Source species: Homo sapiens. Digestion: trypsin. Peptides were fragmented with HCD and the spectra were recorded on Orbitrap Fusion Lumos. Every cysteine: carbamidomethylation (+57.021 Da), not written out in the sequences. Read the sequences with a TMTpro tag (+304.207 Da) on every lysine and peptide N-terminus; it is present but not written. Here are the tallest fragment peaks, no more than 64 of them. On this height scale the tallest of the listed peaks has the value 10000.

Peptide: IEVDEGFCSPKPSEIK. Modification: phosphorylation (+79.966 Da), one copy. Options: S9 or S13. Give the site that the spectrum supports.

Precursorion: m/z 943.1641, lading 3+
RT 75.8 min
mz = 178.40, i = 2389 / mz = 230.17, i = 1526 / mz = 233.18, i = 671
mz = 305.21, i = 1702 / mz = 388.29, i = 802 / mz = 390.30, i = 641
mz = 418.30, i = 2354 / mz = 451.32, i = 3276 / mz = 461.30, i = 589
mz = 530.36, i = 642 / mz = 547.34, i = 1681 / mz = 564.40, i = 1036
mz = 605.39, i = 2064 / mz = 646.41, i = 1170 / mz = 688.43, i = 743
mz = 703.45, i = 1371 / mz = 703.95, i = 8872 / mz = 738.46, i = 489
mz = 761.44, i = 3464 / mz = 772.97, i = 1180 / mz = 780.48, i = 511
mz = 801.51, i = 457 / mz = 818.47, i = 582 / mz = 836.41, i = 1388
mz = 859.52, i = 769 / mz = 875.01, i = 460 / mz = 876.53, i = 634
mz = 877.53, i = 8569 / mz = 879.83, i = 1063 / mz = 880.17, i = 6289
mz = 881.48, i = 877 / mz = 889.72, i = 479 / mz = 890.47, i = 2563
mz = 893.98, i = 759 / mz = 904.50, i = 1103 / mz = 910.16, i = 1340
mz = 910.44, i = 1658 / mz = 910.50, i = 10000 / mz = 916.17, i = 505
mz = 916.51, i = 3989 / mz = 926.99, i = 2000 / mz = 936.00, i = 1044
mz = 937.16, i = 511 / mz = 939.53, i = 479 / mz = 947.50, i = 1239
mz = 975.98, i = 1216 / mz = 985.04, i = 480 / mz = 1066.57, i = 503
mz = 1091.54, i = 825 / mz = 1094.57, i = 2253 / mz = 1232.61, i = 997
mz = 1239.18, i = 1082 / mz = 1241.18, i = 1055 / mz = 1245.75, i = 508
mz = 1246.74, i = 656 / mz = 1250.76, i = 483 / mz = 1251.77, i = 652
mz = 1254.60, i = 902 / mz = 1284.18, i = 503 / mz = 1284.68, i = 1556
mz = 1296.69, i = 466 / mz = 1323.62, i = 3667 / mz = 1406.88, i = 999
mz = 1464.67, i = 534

The site turns out to be S9: IEVDEGFCS[+79.9663]PKPSEIK. Putting the modification on S9 matches y7^2 at 703.95, y5 at 877.53 and b11^2 at 975.98; putting it on S13 does not.

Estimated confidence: 99%
Ion assignments: 910.50 -> parent-H3PO4^3; 703.95 -> y7^2; 877.53 -> y5; 1323.62 -> b9-H3PO4; 761.44 -> b4; 451.32 -> y1; 890.47 -> b5; 418.30 -> b1; 1094.57 -> b7; 926.99 -> b11-H3PO4^2; 305.21 -> tag ion; 547.34 -> b2; 947.50 -> b6; 975.98 -> b11^2; 646.41 -> b3; 564.40 -> y2; 1406.88 -> y7; 1254.60 -> b8; 1091.54 -> y13^2; 859.52 -> y5-H2O; 530.36 -> PK internal; 390.30 -> a1; 818.47 -> y9-H3PO4^2; 780.48 -> y4; 937.16 -> parent-H2O^3; 1066.57 -> a7; 738.46 -> y8-H3PO4^2; 985.04 -> y12-H3PO4^2